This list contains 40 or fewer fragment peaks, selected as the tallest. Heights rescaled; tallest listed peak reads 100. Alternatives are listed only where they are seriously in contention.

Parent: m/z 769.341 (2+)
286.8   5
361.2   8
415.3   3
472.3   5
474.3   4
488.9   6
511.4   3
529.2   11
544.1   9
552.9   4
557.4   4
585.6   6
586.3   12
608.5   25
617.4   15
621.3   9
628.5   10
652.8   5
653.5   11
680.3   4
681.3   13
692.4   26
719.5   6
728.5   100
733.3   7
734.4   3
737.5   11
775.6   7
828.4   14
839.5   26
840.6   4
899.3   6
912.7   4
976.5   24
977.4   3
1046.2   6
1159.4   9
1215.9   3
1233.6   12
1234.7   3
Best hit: [+42.0106]-FDEQHFAM[+15.9949]IGER
Assignment confidence: strong
Modifications: acetylation on the N-terminus and oxidation on M8 | Explained intensity: 44% | Bond coverage: 8 of 11 | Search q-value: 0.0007 | From protein: Ribonuclease R (rnr, O32231) | Residues: 667-678 | Protein's organism: Bacillus subtilis | Observed mass: 1536.667 Da | Order not fixed by the main ion series: F1-D2, G10-R12
Labelled peaks:
- 361.2: y(3)+
- 474.3: y(4)+
- 488.9: y(8)++
- 544.1: b(4)-H2O+ or y(9)-H2O++
- 552.9: y(9)++
- 617.4: y(10)++
- 621.3: y(5)+
- 681.3: b(5)-H2O+
- 692.4: y(6)+
- 828.4: b(6)-H2O+
- 839.5: y(7)+
- 840.6: y(7)+ isotope
- 899.3: b(7)-H2O+
- 976.5: y(8)+
- 977.4: y(8)+ isotope
- 1159.4: b(9)-H2O+
- 1233.6: y(10)+
- 1234.7: y(10)+ isotope

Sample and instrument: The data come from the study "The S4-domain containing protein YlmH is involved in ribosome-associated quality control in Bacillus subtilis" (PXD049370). The sample comes from Bacillus subtilis subsp. subtilis str. 168. Digest: trypsin. Acquisition was done on Q Exactive Plus. Fragment masses are of low resolution, good to about 0.5 m/z.